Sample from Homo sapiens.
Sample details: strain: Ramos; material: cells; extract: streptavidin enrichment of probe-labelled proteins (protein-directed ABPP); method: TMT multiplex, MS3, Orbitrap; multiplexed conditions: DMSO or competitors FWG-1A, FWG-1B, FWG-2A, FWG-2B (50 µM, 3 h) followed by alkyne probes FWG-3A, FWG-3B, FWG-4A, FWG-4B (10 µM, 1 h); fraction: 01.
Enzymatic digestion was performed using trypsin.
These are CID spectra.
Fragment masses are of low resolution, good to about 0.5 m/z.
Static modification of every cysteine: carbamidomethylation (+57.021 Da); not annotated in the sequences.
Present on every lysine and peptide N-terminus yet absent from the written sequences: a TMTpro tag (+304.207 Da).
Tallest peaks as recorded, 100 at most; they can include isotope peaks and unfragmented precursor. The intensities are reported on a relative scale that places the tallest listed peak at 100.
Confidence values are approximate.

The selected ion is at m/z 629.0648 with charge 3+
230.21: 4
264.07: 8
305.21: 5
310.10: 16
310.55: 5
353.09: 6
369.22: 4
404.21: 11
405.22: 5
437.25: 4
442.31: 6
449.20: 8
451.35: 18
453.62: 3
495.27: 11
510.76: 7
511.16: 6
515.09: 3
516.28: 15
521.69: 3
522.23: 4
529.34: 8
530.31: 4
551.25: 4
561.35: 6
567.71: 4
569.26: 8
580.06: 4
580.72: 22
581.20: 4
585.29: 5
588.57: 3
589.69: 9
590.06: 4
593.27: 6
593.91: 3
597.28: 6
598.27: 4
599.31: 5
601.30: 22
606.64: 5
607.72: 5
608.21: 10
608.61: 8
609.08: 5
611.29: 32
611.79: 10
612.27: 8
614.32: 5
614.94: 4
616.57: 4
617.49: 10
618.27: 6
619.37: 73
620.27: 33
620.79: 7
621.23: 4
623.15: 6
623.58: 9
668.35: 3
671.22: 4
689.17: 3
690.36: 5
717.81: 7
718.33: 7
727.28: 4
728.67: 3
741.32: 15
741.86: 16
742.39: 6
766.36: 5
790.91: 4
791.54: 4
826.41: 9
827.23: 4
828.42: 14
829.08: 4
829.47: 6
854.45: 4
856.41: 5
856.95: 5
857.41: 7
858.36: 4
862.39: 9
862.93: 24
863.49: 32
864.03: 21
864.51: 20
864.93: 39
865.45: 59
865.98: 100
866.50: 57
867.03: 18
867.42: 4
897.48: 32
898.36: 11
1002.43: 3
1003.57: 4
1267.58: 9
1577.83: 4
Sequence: VFGGTVHKK (prob. 0.99)
Modifications: only the fixed ones
Formula: C69[13C]21H148N16[15N]6O20
Monoisotopic mass: 1884.1767 Da
Precursor error: -2.2 ppm
Intensity explained: 14%
Protein's organism: Homo sapiens
Fragment ions: {"404.21": "b1", "451.35": "y1", "551.25": "b2", "608.21": "b3", "611.29": "y5++", "741.86": "y8++", "766.36": "b5", "865.45": "b6", "1002.43": "b7"}